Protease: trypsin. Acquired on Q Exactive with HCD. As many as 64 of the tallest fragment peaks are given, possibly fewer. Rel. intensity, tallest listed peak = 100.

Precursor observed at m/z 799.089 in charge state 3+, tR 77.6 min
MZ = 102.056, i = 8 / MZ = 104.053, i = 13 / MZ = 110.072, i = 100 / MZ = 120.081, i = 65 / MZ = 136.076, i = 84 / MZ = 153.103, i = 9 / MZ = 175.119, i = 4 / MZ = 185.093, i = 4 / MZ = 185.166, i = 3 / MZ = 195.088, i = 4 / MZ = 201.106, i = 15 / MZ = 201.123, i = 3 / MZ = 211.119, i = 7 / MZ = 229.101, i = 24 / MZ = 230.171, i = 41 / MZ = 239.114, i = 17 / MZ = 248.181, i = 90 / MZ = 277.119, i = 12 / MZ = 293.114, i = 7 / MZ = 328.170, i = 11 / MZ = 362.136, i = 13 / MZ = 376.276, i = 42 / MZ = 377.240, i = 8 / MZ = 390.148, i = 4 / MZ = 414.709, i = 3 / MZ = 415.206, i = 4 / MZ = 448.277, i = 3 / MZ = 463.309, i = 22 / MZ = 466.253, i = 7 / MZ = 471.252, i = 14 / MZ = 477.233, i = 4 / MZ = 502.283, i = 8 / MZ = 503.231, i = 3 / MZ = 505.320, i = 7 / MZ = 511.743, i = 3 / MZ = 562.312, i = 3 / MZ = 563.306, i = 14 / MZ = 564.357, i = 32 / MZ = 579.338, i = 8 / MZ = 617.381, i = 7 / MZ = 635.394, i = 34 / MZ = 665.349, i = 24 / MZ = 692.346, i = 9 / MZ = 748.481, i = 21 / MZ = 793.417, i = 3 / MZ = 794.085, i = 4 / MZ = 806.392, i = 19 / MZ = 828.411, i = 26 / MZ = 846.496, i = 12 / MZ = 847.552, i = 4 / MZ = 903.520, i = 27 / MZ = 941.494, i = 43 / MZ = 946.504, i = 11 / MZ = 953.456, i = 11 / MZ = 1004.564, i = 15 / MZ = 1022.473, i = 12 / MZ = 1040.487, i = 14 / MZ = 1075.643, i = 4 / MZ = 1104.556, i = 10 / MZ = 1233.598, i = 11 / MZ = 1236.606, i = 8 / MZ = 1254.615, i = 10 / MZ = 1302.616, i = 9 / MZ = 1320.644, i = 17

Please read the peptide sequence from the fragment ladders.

The precursor at m/z 799.089, charge 3+, has a neutral mass of 2394.245 Da.

y series | from C-terminus | start H2O + H+ (19.018):
y1 376.276: +357.258 = K(+229.16)
y2 463.309: +87.033 = S
y3 564.357: +101.048 = T
y4 635.394: +71.037 = A
y5 748.481: +113.087 = L/I
y6 847.552: +99.071 = V
y8 1075.643: +228.091 = maybe M + P, or N + N; order not shown
Taking the last y ion from MH+ leaves 1319.61 = a gap (residues unknown)

The b series goes from the N-terminus, and its starting value is a proton (1.007):
b? 502.283: +501.276 = a gap (residues unknown)
b? 665.349: +163.066 = Y
b? 828.411: +163.062 = Y
b? 941.494: +113.083 = L/I
b? 1104.556: +163.062 = Y
b? 1233.598: +129.042 = E
b? 1320.644: +87.046 = S

From these steps alone: [501.276]YYLYES[228.091]VLATSK(tmt). Each L may be isoleucine.

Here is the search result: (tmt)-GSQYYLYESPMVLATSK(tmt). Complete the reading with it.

Gap 501.276 -> (tmt)-GSQ (501.275)
Gap 228.091 -> PM (228.093)
Calculated mass 2394.255 Da; observed 2394.245 Da.

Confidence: probable
Labelled peaks: 102.056 -> Imm-E | 104.053 -> Imm-M | 136.076 -> Imm-Y | 230.171 -> cleaved tag | 328.170 -> int PMV | 376.276 -> y1 | 463.309 -> y2 | 502.283 -> b3 | 564.357 -> y3 | 617.381 -> y4-H2O | 635.394 -> y4 | 665.349 -> b4 | 748.481 -> y5 | 793.417 -> p-NH3 3+ | 828.411 -> b5 | 847.552 -> y6 | 941.494 -> b6 | 1075.643 -> y8 | 1104.556 -> b7 | 1233.598 -> b8 | 1302.616 -> b9-H2O | 1320.644 -> b9